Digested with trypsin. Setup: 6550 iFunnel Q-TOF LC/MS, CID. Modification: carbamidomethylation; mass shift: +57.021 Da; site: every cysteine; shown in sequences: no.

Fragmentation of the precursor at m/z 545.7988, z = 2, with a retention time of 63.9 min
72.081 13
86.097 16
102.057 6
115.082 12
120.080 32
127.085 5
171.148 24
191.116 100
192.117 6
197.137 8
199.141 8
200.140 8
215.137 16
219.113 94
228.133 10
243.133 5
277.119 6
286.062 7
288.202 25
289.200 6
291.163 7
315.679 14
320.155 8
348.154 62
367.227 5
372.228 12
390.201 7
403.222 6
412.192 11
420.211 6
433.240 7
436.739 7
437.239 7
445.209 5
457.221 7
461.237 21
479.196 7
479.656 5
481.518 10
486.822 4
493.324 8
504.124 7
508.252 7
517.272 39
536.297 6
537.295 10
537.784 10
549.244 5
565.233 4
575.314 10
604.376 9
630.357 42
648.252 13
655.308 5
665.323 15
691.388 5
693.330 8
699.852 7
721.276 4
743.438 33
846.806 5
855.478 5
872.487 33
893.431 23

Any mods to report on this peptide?
None.

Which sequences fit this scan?
1. AFEIINDLR	almost certain, 98%

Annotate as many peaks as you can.
288.20 [y2 +LR], 517.27 [y4 +ND], 630.36 [y5 +I], 315.68 [y5(2+)], 743.44 [y6 +I], 372.23 [y6(2+)], 872.49 [y7 +E], 436.74 [y7(2+)], 219.11 [b2 +AF], 348.15 [b3 +E], 461.24 [b4 +I], 191.12 [a2], 320.16 [a3], 200.14 [IN-28 internal], 215.14 [EI-28 internal], 228.13 [IN internal], 243.13 [EI internal], 277.12 [FE internal], 390.20 [FEI internal], 86.10 [immonium L/I], 120.08 [immonium F], 437.24 [y7(2+)+i]